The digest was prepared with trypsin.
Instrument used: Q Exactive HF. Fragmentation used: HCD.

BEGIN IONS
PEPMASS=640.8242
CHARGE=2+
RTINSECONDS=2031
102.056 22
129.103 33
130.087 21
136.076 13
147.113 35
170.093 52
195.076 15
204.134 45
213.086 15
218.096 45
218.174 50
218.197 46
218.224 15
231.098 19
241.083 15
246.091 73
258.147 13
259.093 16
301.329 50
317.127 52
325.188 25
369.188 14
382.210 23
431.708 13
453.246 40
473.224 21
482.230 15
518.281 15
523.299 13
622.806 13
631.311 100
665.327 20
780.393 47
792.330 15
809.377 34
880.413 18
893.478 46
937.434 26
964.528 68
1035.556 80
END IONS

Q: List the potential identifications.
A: NMAALQERYGK 0.99

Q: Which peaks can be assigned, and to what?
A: 102.056 = imm. E, 129.103 = y1-H2O, 130.087 = y1-NH3, 136.076 = imm. Y, 147.113 = y1, 204.134 = y2, 218.096 = a2, 246.091 = b2, 317.127 = b3, 518.281 = y9++, 523.299 = y4, 780.393 = y6, 893.478 = y7, 964.528 = y8, 1035.556 = y9

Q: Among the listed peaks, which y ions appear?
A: y1, y2, y4, y6, y7, y8 and y9.

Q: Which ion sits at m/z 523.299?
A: The signal at m/z 523.299 is annotated y4: the last 4 residues (RYGK), charge 1+.